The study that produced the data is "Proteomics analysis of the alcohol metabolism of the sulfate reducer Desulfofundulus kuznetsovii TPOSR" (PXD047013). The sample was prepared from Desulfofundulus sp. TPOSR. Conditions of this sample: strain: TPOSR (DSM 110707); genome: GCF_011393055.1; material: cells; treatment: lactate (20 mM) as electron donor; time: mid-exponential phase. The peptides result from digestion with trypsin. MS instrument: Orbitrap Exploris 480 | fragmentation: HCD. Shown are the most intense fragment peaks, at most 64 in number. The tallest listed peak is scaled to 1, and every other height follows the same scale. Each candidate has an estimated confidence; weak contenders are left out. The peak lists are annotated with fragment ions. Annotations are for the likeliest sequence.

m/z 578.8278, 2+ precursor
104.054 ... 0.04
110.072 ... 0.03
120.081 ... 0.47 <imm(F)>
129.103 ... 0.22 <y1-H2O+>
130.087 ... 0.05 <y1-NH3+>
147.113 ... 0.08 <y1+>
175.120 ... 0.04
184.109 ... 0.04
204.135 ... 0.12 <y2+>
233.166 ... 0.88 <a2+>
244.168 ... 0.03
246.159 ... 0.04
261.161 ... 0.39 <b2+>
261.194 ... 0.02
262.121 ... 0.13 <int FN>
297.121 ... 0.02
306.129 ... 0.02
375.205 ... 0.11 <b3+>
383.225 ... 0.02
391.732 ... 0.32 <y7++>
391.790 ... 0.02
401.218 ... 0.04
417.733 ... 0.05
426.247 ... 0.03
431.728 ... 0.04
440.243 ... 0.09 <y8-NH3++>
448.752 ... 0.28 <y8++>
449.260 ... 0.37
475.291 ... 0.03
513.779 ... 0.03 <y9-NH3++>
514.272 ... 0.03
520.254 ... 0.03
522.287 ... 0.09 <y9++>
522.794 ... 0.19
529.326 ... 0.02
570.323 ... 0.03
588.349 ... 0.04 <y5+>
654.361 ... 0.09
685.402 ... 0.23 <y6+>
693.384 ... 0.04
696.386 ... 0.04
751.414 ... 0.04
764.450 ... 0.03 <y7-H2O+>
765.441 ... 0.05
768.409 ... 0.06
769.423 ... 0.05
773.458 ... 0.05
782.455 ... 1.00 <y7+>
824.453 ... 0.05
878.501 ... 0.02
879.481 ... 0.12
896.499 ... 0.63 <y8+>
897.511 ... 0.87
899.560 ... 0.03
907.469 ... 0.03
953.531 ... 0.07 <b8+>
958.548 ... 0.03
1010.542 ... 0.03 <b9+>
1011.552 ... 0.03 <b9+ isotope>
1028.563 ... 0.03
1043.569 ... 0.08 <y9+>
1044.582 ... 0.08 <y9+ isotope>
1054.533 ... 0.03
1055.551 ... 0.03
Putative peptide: LFNPPRVEGK (0.99)
Modified residues: none | Precursor error: +0.9 ppm | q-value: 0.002 | Neutral mass: 1155.641 Da